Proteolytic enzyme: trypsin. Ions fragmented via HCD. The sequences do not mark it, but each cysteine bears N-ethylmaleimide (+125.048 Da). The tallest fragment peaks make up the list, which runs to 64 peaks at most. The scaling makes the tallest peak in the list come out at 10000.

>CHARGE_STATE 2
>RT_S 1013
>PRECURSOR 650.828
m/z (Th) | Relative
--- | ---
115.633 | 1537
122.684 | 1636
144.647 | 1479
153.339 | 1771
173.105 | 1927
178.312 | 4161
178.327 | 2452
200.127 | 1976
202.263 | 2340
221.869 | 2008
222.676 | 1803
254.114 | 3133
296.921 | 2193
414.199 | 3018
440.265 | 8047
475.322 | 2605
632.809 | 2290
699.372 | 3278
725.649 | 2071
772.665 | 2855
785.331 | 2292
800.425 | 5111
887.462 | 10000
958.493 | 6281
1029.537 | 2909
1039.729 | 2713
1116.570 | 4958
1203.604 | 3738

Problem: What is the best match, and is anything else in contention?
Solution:
#1 PSSAASTSTAPPAR, probability 99%

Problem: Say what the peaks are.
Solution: 254.11 b3-H2O, 414.20 b5, 440.27 y4, 699.37 y7, 800.43 y8, 887.46 y9, 958.49 y10, 1029.54 y11, 1116.57 y12, 1203.60 y13

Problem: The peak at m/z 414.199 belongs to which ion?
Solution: m/z 414.199 is labelled b5, which refers to the first 5 residues (PSSAA), charge 1+.